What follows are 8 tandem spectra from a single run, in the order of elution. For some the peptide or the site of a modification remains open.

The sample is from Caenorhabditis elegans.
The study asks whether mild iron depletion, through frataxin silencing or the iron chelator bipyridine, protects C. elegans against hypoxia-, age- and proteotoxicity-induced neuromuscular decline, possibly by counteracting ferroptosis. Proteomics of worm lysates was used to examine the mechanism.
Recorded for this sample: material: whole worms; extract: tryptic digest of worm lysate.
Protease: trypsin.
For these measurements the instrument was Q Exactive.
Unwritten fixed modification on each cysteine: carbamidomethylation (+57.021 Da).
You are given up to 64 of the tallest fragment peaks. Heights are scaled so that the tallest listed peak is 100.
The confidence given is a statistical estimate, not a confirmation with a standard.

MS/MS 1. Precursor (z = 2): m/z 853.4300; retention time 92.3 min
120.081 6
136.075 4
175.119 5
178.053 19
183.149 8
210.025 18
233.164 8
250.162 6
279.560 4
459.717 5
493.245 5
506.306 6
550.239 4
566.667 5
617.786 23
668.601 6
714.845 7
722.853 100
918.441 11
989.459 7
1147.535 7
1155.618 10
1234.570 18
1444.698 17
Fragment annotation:
m/z 120.081: imm(F)
m/z 175.119: y1+
m/z 233.164: a2+
m/z 459.717: y7++
m/z 506.306: y4+
m/z 617.786: y11++
m/z 722.853: y13++
m/z 918.441: y7+
m/z 989.459: y8+
m/z 1147.535: y10+
m/z 1234.570: y11+
m/z 1444.698: y13+
Top hit: FIPISGTAHCDFAIR as its M+1 isotope
How sure: almost certain

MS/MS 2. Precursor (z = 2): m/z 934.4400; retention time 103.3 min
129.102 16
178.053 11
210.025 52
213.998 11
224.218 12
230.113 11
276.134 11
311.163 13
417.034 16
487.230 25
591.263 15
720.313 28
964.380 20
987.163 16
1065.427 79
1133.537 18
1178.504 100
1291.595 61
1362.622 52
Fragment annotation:
m/z 230.113: b3+
m/z 276.134: AGF internal
m/z 487.230: b6-H2O+
m/z 591.263: y5+
m/z 720.313: y6+
m/z 964.380: y8+
m/z 1065.427: y9+
m/z 1178.504: y10+
m/z 1291.595: y11+
m/z 1362.622: y12+
Top hit: ASAAGFAILTEDENACAR as its M+1 isotope
How sure: highly likely

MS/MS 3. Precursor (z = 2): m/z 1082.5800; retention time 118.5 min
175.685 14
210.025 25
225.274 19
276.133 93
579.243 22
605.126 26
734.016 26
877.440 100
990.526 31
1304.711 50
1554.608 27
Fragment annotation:
m/z 276.133: b2+
m/z 877.440: y8+
m/z 990.526: y9+
m/z 1304.711: y12+
Top hit: FQLANADVVSKLPTNFEAAK as its M+1 isotope
How sure: about even

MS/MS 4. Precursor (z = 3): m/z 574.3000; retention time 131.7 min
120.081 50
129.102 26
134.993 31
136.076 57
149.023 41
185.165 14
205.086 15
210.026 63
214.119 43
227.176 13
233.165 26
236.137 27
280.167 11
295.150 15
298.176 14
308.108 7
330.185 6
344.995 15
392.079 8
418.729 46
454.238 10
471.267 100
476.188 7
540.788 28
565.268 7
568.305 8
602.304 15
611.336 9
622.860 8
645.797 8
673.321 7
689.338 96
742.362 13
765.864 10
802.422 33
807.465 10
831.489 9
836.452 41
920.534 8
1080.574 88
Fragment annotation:
m/z 120.081: imm(F)
m/z 233.165: a2+
m/z 236.137: y4++
m/z 454.238: y4-NH3+
m/z 471.267: y4+
m/z 602.304: y5+
m/z 673.321: b6-NH3+
m/z 689.338: y6+
m/z 802.422: y7+
Top hit: FLTVNDDILSMPQAR as its M+1 isotope
How sure: highly likely

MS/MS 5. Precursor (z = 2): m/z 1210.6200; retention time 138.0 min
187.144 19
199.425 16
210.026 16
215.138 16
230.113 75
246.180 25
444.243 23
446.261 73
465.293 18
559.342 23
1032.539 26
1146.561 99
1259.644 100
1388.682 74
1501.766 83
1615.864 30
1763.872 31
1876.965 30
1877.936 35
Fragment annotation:
m/z 187.144: a2+
m/z 215.138: b2+
m/z 230.113: TQ internal
m/z 246.180: y2+
m/z 444.243: b4+
m/z 446.261: y4+
m/z 559.342: y5+
m/z 1032.539: b9+
m/z 1146.561: y10+
m/z 1259.644: y11+
m/z 1388.682: b12+
m/z 1501.766: y13+
m/z 1763.872: y15+
Top hit: TLTQVNFN(deam)LELNEDQTIAEVK
How sure: more likely than not
Runners-up: TLTQVN(deam)FNLELNEDQTIAEVK (less likely)
The doubt is over which residue is modified.

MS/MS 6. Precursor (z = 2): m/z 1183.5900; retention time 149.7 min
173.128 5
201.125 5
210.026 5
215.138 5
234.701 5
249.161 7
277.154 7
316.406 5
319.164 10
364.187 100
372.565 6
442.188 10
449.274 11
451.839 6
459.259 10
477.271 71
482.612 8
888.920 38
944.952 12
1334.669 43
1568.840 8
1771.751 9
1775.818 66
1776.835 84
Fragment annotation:
m/z 173.128: a2+
m/z 201.125: b2+
m/z 277.154: y2-NH3+
m/z 364.187: b3+
m/z 449.274: a4+
m/z 459.259: b4-H2O+
m/z 477.271: b4+
m/z 944.952: y17++
m/z 1775.818: y16+
m/z 1776.835: y16+ M+1
Top hit: SLYIIPNETPVCQLDAADAFK as its M+1 isotope
How sure: about even
Runners-up: SLYIIPN(deam)ETPVCQLDAADAFK (less likely)
The 1 Da shift has two readings: isotope or deamidation.

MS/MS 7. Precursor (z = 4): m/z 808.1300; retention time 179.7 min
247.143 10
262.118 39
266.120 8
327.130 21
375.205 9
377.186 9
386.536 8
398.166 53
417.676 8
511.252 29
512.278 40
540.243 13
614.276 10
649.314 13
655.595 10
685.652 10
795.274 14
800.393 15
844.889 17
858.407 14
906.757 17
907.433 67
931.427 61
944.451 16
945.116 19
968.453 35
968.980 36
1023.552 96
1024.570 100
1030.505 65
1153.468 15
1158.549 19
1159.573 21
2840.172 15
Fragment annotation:
m/z 327.130: b3+
m/z 398.166: b4+
m/z 511.252: b5+
m/z 540.243: y4+
m/z 800.393: y6+
m/z 906.757: y21+++
m/z 931.427: y7+
m/z 944.451: y22+++
m/z 1030.505: y8+
m/z 1158.549: y9+
Top hit: DPNALFDFWMNRPESIHQVMFLYSDR as its M+1 isotope
How sure: more likely than not
Runners-up: DPNALFDFWMN(deam)RPESIHQVMFLYSDR (less likely)
The 1 Da shift has two readings: isotope or deamidation.

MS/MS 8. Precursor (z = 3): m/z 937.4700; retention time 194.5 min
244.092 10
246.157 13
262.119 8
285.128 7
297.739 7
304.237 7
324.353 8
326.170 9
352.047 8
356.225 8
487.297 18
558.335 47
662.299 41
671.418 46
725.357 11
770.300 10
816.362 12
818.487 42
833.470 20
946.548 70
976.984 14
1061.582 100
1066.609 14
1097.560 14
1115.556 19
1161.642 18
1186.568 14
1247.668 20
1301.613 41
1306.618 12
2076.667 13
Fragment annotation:
m/z 244.092: DQ internal
m/z 246.157: y2+
m/z 262.119: FN internal
m/z 326.170: b3-H2O+
m/z 487.297: y4+
m/z 558.335: y5+
m/z 671.418: y6+
m/z 725.357: b6+
m/z 818.487: y7+
m/z 946.548: y8+
m/z 1061.582: y9+
m/z 1097.560: b9-H2O+
m/z 1115.556: b9+
m/z 1247.668: y11+
m/z 1301.613: b11+
Top hit: ETIMLHYNLADFNSVDQFLAQLAR as its M+1 isotope
How sure: more likely than not
Runners-up: ETIMLHYNLADFN(deam)SVDQFLAQLAR (less likely)
The 1 Da shift has two readings: isotope or deamidation.